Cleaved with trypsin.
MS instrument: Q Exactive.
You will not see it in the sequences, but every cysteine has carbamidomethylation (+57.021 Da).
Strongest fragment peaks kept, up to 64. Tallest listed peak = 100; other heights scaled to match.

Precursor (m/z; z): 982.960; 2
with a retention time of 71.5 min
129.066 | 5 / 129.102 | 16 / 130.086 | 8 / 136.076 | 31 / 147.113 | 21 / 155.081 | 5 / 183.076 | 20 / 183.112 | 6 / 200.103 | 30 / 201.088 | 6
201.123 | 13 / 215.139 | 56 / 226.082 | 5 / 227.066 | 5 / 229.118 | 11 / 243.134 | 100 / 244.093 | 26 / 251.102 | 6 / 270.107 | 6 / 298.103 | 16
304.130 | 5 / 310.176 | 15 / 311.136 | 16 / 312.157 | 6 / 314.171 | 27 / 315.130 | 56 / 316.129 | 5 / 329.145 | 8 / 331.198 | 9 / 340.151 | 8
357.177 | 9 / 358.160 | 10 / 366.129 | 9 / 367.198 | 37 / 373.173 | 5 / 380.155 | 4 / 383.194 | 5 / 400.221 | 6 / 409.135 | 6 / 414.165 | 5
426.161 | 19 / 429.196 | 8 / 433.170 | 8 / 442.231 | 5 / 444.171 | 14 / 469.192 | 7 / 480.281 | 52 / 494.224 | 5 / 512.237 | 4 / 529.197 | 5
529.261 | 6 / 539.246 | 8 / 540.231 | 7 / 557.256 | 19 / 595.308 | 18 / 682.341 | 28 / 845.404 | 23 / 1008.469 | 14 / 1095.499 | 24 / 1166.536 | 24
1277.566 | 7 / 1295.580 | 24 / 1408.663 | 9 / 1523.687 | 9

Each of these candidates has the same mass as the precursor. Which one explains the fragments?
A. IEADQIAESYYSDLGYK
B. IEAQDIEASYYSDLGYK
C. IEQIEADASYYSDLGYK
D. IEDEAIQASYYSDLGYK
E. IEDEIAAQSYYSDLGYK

The answer is B, IEAQDIEASYYSDLGYK.

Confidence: very high
Interpreted peaks: 147.113 -> y1 | 310.176 -> y2 | 367.198 -> y3 | 480.281 -> y4 | 595.308 -> y5 | 682.341 -> y6 | 845.404 -> y7 | 1008.469 -> y8 | 1095.499 -> y9 | 1166.536 -> y10 | 1295.580 -> y11 | 1408.663 -> y12 | 1523.687 -> y13 | 243.134 -> b2 | 314.171 -> b3 | 442.231 -> b4 | 557.256 -> b5 | 129.102 -> y1-H2O | 130.086 -> y1-NH3 | 1277.566 -> y11-H2O | 539.246 -> b5-H2O | 540.231 -> b5-NH3 | 215.139 -> a2 | 529.261 -> a5 | 183.076 -> EA-H2O internal | 200.103 -> AQ internal | 201.088 -> EA internal | 201.123 -> DI-CO internal | 229.118 -> DI internal | 244.093 -> QD internal | 251.102 -> SY internal | 311.136 -> EAQ-H2O internal | 315.130 -> AQD internal | 329.145 -> EAQ internal | 340.151 -> DIE-H2O internal | 357.177 -> QDI internal | 358.160 -> DIE internal | 366.129 -> YSD internal | 373.173 -> SDLG internal | 414.165 -> SYY internal | 429.196 -> DIEA internal | 444.171 -> EAQD internal | 529.197 -> YYSD internal | 136.076 -> Imm-Y